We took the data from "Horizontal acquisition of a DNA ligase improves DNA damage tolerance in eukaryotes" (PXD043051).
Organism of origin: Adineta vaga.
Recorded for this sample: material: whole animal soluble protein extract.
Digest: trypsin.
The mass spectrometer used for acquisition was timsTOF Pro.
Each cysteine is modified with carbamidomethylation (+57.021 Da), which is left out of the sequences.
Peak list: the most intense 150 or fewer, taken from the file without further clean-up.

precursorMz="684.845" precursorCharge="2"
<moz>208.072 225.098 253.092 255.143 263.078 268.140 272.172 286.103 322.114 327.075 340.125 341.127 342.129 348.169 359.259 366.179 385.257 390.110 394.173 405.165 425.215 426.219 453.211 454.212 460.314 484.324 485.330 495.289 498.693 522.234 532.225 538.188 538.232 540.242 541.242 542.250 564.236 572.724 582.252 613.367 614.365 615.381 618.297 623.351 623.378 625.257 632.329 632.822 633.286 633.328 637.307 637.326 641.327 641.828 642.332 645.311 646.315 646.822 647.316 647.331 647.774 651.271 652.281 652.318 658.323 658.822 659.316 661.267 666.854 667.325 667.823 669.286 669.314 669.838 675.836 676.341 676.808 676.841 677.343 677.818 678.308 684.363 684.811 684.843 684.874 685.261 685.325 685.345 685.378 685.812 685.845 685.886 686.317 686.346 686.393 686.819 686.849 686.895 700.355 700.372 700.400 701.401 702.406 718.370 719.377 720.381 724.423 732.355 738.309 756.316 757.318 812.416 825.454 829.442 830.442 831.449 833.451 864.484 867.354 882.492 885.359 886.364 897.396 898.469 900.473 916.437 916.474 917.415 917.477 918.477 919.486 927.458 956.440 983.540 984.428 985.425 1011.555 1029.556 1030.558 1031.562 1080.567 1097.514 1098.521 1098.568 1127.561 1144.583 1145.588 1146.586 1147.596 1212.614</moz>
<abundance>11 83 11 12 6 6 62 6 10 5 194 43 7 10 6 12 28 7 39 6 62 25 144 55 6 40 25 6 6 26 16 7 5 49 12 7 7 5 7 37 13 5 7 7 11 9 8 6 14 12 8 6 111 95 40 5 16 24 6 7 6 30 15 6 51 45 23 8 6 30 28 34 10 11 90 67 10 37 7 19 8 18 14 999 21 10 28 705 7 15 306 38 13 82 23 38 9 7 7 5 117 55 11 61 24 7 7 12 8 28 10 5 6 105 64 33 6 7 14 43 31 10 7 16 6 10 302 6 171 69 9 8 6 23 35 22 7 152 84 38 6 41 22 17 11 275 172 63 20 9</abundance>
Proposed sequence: SHDISESEVIPR (prob. 99%)
Calculated mass: 1367.6681 Da
Bond coverage: 10 of 11
Measured neutral mass: 1367.675 Da
Order taken from the database: P11-R12
Peak annotations:
- 225.098: b2
- 253.092: internal HD
- 255.143: y2-NH3
- 272.172: y2
- 322.114: b3-H2O
- 340.125: b3
- 341.127: b3 iso1
- 342.129: b3 iso2
- 366.179: internal HDI
- 385.257: y3
- 425.215: a4
- 426.219: a4 iso1
- 453.211: b4
- 454.212: b4 iso1
- 484.324: y4
- 485.330: y4 iso1
- 522.234: b5-H2O
- 540.242: b5
- 541.242: b5 iso1
- 542.250: b5 iso2
- 613.367: y5
- 614.365: y5 iso1
- 641.327: y11++
- 641.828: y11++ iso1
- 642.332: y11++ iso2
- 651.271: b6-H2O
- 652.281: b6-H2O iso1
- 669.286: b6
- 675.836: p-H2O++
- 676.341: p-H2O++ iso1
- 676.841: p-H2O++ iso2
- 677.343: p-H2O++ iso3
- 684.843: p++
- 700.400: y6
- 701.401: y6 iso1
- 702.406: y6 iso2
- 738.309: b7-H2O
- 756.316: b7
- 757.318: b7 iso1
- 812.416: y7-NH3
- 829.442: y7
- 830.442: y7 iso1
- 831.449: y7 iso2
- 867.354: b8-H2O
- 885.359: b8
- 886.364: b8 iso1
- 898.469: y8-H2O
- 916.474: y8
- 917.477: y8 iso1
- 918.477: y8 iso2
- 919.486: y8 iso3
- 984.428: b9
- 985.425: b9 iso1
- 1011.555: y9-H2O
- 1029.556: y9
- 1030.558: y9 iso1
- 1031.562: y9 iso2
- 1097.514: b10
- 1098.521: b10 iso1
- 1127.561: y10-NH3
- 1144.583: y10
- 1145.588: y10 iso1
- 1146.586: y10 iso2
- 1147.596: y10 iso3